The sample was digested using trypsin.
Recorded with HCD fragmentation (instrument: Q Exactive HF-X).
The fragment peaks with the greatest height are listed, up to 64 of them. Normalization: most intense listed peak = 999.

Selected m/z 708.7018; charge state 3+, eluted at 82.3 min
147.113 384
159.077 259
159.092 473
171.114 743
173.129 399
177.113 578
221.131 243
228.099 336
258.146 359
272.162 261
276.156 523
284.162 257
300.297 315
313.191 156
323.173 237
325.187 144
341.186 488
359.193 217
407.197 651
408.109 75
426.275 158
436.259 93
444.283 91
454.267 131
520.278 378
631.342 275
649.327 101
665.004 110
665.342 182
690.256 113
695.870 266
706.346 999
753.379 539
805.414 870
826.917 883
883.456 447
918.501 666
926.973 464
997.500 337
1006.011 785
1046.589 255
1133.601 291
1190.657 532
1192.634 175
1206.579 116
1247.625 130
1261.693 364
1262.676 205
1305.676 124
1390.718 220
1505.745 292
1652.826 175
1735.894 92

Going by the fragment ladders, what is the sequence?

Precursor record: m/z 708.7018 | charge 3+ | neutral mass 2123.084 Da.

From the C-terminus, the y series, with water plus one proton (19.018) as its origin:
y1 147.113: +128.095 = K
y2 276.156: +129.043 = E
y3 407.197: +131.041 = M
y4 520.278: +113.081 = L/I
y5 649.327: +129.049 = E
y6 706.346: +57.019 = G
y7 805.414: +99.068 = V
y8 918.501: +113.087 = L/I
y9 1046.589: +128.088 = K
y11 1190.657: +144.068 = a gap, perhaps G + S
y12 1261.693: +71.036 = A
y13 1390.718: +129.025 = E
y14 1505.745: +115.027 = D
y15 1652.826: +147.081 = F
Last y -> MH+ (whole peptide): 471.26 = an open gap

b ladder as read from the N-terminus, with a proton (1.007) as the base:
b2 171.114: +170.107 = a gap, perhaps A + V, or G + L/I
b3 272.162: +101.048 = T
b4 359.193: +87.031 = S

Across the two ladders, b 359.193 to the complement of y 1652.826: 113.08 = L/I

These steps get as far as <170.107>TSLFDEA<144.068>KLVGELMEK, leaving the gaps open. Mass does not tell L from I, so L stands for either.

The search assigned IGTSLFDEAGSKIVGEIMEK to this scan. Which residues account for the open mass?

170.107 = IG (calculated 170.106)
144.068 = GS (calculated 144.053)
Total: 2123.082 Da calculated, 2123.084 Da from the precursor.

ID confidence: very high
Explained peaks: 147.113 is y1, 276.156 is y2, 407.197 is y3, 520.278 is y4, 649.327 is y5, 706.346 is y6, 805.414 is y7, 918.501 is y8, 1046.589 is y9, 1190.657 is y11, 1261.693 is y12, 631.342 is y12²⁺, 1390.718 is y13, 695.870 is y13²⁺, 1505.745 is y14, 753.379 is y14²⁺, 1652.826 is y15, 826.917 is y15²⁺, 883.456 is y16²⁺, 926.973 is y17²⁺, 1006.011 is y19²⁺, 171.114 is b2, 272.162 is b3, 359.193 is b4, 258.146 is y2-H2O, 997.500 is y19-NH3²⁺, 341.186 is b4-H2O, 454.267 is b5-H2O, 159.077 is GT internal